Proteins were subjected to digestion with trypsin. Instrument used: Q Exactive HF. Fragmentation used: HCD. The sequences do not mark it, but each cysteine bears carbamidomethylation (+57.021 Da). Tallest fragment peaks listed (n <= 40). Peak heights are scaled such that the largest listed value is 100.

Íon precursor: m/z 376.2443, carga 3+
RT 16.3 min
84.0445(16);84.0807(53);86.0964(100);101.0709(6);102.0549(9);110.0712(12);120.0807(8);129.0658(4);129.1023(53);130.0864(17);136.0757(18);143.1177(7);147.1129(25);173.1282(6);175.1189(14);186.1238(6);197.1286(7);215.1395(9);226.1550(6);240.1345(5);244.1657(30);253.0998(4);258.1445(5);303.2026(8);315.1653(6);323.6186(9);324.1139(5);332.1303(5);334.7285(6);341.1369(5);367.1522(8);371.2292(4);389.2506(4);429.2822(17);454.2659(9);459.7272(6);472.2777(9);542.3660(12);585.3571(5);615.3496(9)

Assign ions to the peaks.
86.0964 immonium L/I, 84.0807 immonium K-NH3, 129.1023 y1-H2O, 244.1657 y2, 147.1129 y1, 429.2822 y4, 130.0864 y1-NH3, 84.0445 immonium E-H2O, 542.3660 y5, 472.2777 b4, 215.1395 int LT, 454.2659 b4-H2O, 102.0549 immonium E, 197.1286 int LT-H2O, 226.1550 y2-H2O, 186.1238 int GK, 585.3571 b5, 240.1345 b2-H2O, 258.1445 b2, 371.2292 b3

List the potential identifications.
KELTLLGKPK
Match confidence: very high

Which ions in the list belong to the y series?
y1, y2, y4 and y5.

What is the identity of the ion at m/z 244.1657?
Peak at m/z 244.1657, assigned y2: the last 2 residues (PK), charge 1+.

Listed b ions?
b2, b3, b4 and b5.

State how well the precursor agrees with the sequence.
Expected m/z 376.2447; deviation -1.0 ppm.